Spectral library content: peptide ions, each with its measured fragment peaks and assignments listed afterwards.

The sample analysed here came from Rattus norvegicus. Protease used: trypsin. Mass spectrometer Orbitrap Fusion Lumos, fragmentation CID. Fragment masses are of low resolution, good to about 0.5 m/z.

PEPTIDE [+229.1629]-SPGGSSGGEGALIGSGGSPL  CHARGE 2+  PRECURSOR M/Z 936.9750
317.26 75 b1
489.37 84
518.11 54
556.23 120 y7-H2O
557.27 61
574.25 422 y7
575.26 163 y7 M+1
594.39 57
650.46 67
687.30 198 y8
701.67 61
742.19 55
774.24 60
800.23 144 y9
801.32 57 y9 M+1
804.71 60
806.39 85
814.61 78
816.89 89
823.33 452
838.30 56
845.98 68
862.80 161
871.54 53 y10
874.35 87
877.29 69
902.12 71
905.56 190
909.66 89
910.45 125 y11-H2O
916.40 165
917.41 78
919.43 427
924.08 58
928.19 235 prec-H2O 2+
928.80 227
1053.96 70
1073.58 130 b11
1074.63 95 b11 M+1
1075.68 57
1101.04 59
1124.31 57
1155.82 57
1164.85 58
1186.64 153 b12
1187.66 294
1210.57 72
1265.41 100
1299.66 579 b13
1300.77 999
1301.74 64
1356.76 63 b14
1357.63 70
1359.67 66
1360.55 90
1443.69 57 b15
1444.70 191
1556.94 60 y19
1557.84 245 b17
1558.81 57 b17 M+1
1627.91 70
1644.86 186 b18
1645.90 506
1646.89 55
Conf.: 0.99